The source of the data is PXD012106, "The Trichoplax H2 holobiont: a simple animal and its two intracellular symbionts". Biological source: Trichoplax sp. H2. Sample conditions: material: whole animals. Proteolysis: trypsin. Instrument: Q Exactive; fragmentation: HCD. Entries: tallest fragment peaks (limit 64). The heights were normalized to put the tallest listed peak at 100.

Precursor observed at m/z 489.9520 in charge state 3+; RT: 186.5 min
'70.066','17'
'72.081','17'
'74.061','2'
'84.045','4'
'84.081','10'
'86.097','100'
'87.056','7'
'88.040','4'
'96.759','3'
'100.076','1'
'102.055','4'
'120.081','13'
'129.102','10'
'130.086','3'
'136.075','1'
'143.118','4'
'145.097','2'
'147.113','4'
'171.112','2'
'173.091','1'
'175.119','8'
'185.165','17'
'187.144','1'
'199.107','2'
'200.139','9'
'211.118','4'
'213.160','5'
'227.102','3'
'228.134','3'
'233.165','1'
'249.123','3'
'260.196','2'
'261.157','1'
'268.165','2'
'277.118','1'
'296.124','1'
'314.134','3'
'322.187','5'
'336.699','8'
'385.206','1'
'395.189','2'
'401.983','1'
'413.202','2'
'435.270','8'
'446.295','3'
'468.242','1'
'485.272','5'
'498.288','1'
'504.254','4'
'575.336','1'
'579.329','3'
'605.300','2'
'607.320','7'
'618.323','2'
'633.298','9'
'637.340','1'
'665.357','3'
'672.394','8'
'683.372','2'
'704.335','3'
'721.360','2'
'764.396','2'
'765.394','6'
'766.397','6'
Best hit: NEKLPTLPESVLK
Conf.: 99%
Chemical formula: C66H114N16O21
Mass error: -0.2 ppm
Share of listed intensity explained: 66%
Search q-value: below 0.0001
Neutral mass: 1466.834 Da
Stretches of unproven order: N1-L4, P5-T6, S10-V11
Fragment ions:
'70.066','17' "imm. P"
'72.081','17' "imm. V"
'74.061','2' "y(1) 2+"
'84.045','4' "imm. E-H2O"
'84.081','10' "imm. K-NH3"
'86.097','100' "imm. L/I"
'87.056','7' "a(1)"
'88.040','4' "?"
'96.759','3' "?"
'100.076','1' "?"
'102.055','4' "imm. E"
'120.081','13' "?"
'129.102','10' "y(1)-H2O"
'130.086','3' "y(1)-NH3"
'136.075','1' "?"
'143.118','4' "?"
'145.097','2' "?"
'147.113','4' "y(1)"
'171.112','2' "int PT-CO"
'173.091','1' "?"
'175.119','8' "?"
'185.165','17' "int VL-CO"
'187.144','1' "?"
'199.107','2' "int PT"
'200.139','9' "?"
'211.118','4' "?"
'213.160','5' "int VL"
'227.102','3' "int PE"
'228.134','3' "?"
'233.165','1' "?"
'249.123','3' "?"
'260.196','2' "y(2)"
'261.157','1' "?"
'268.165','2' "?"
'277.118','1' "?"
'296.124','1' "int PES-H2O"
'314.134','3' "int PES"
'322.187','5' "?"
'336.699','8' "y(6) 2+"
'385.206','1' "?"
'395.189','2' "?"
'401.983','1' "?"
'413.202','2' "int PESV"
'435.270','8' "?"
'446.295','3' "y(4)"
'468.242','1' "b(4)-NH3"
'485.272','5' "b(4)"
'498.288','1' "?"
'504.254','4' "?"
'575.336','1' "y(5)"
'579.329','3' "?"
'605.300','2' "?"
'607.320','7' "?"
'618.323','2' "?"
'633.298','9' "?"
'637.340','1' "?"
'665.357','3' "b(6)-H2O"
'672.394','8' "y(6)"
'683.372','2' "b(6)"
'704.335','3' "?"
'721.360','2' "?"
'764.396','2' "?"
'765.394','6' "?"
'766.397','6' "?"
Likely also present: ARFEELNGDLFR [z=3] - 175.119 -> y(1), 322.187 -> y(2), 435.270 -> y(3), 504.254 -> b(4), 607.320 -> y(5), 633.298 -> b(5), 721.360 -> y(6)